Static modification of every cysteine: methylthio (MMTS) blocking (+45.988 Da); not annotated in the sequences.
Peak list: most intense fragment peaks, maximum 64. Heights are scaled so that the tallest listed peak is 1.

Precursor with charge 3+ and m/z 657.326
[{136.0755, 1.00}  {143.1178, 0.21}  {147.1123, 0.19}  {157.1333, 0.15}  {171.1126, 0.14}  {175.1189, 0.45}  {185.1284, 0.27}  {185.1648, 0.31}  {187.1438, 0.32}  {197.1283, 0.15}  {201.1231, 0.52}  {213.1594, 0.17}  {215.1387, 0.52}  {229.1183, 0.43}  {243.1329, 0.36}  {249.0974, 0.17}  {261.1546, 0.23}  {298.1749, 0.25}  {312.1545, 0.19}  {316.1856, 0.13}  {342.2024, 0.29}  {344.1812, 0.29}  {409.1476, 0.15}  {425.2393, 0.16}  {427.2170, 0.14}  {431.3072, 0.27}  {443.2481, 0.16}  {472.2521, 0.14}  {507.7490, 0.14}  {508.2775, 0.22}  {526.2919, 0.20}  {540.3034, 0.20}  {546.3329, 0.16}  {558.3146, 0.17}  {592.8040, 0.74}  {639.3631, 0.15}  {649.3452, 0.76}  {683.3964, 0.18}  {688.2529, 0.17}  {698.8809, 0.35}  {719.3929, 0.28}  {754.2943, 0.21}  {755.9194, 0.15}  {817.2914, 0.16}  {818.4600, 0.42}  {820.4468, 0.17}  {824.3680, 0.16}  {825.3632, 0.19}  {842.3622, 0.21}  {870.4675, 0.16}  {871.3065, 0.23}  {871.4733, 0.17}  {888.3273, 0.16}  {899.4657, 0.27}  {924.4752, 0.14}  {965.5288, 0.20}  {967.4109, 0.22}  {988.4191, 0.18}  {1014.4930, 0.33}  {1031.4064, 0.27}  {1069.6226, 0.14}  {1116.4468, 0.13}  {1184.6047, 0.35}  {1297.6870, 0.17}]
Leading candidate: QHLDSFNYFVDTDLKK (prob. 0.90)
Mods: none
Chemical formula: C90H132N22O28
Theoretical neutral mass: 1968.9581 Da
Share of listed intensity explained: 17%
Cleavages seen: 4 of 15
Protein match: DNA-directed RNA polymerase III subunit RPC2 (RET1, P22276)
Residues: 60-75
Organism: Saccharomyces cerevisiae
Peak annotations: 136.0755 is immonium Y | 147.1123 is y1 | 249.0974 is b2-NH3 | 719.3929 is y6 | 818.4600 is y7 | 824.3680 is b7-H2O | 825.3632 is b7-NH3 | 965.5288 is y8 | 988.4191 is b8-NH3

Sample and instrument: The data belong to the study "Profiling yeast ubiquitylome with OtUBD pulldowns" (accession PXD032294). Species sampled: Saccharomyces cerevisiae. Sample details: material: whole cell lysate, affinity pulldown eluate; medium: YPD; time: mid-exponential phase. The protease used was trypsin. Mass spectrometer: Q Exactive.